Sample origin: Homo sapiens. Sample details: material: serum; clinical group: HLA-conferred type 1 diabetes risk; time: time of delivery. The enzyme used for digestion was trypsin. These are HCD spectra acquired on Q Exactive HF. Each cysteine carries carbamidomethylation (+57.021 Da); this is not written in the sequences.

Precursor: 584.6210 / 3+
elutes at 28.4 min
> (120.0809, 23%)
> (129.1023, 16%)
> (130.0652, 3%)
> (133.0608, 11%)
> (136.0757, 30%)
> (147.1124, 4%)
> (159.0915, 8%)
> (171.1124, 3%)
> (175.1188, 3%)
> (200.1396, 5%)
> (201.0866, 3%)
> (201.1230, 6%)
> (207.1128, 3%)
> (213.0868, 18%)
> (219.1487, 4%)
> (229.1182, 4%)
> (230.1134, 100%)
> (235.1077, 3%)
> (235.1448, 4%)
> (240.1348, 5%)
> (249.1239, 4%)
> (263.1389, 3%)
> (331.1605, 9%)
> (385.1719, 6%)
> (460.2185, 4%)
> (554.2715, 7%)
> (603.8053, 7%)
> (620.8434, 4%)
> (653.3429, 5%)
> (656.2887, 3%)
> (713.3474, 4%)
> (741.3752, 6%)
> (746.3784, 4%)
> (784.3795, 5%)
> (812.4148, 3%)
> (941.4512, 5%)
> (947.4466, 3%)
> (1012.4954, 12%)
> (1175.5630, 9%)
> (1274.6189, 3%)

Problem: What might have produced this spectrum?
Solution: VEKPTADAEAYVFTPN
Match probability: 99%

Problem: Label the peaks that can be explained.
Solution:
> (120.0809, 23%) imm. F
> (129.1023, 16%) none
> (130.0652, 3%) none
> (133.0608, 11%) y1
> (136.0757, 30%) imm. Y
> (147.1124, 4%) none
> (159.0915, 8%) none
> (171.1124, 3%) none
> (175.1188, 3%) none
> (200.1396, 5%) none
> (201.0866, 3%) int AE
> (201.1230, 6%) a2
> (207.1128, 3%) int AY-CO
> (213.0868, 18%) y2-NH3
> (219.1487, 4%) none
> (229.1182, 4%) b2
> (230.1134, 100%) y2
> (235.1077, 3%) int AY
> (235.1448, 4%) int YV-CO
> (240.1348, 5%) none
> (249.1239, 4%) int FT
> (263.1389, 3%) int YV
> (331.1605, 9%) y3
> (385.1719, 6%) int PTAD
> (460.2185, 4%) y4-H2O
> (554.2715, 7%) none
> (603.8053, 7%) none
> (620.8434, 4%) none
> (653.3429, 5%) none
> (656.2887, 3%) none
> (713.3474, 4%) none
> (741.3752, 6%) b7
> (746.3784, 4%) none
> (784.3795, 5%) none
> (812.4148, 3%) b8
> (941.4512, 5%) b9
> (947.4466, 3%) none
> (1012.4954, 12%) b10
> (1175.5630, 9%) b11
> (1274.6189, 3%) b12

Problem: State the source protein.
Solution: Complement C1s subcomponent (C1S, P09871), residues 600 to 615.

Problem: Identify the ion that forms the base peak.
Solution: The peak at m/z 230.1134 comes from y2, that is, the last 2 residues (PN), charge 1+.